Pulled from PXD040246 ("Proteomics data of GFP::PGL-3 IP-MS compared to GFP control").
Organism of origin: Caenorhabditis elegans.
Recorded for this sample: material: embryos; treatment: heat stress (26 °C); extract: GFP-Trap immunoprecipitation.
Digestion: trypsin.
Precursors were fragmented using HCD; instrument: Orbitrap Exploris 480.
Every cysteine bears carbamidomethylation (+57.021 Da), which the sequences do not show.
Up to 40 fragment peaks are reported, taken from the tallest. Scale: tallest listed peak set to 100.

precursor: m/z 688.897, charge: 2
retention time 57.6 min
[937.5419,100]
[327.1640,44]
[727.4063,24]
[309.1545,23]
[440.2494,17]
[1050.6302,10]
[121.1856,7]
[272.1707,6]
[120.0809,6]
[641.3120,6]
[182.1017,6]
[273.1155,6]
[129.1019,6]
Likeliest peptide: PTQLPLPTSGLPR (0.90)
PTMs: none
Calculated monoisotopic mass: 1375.7823 Da
Explained intensity: 86%
Organism: Caenorhabditis elegans
Neutral mass: 1375.779 Da
Peptide ends: one end was not made by the enzyme
Order taken from the database: P1-Q3, P5-L6, P7-L11, P12-R13
Peak identities: [(272.1707, "y2"), (309.1545, "b3-18"), (327.1640, "b3"), (440.2494, "b4"), (727.4063, "y7"), (937.5419, "y9"), (1050.6302, "y10")]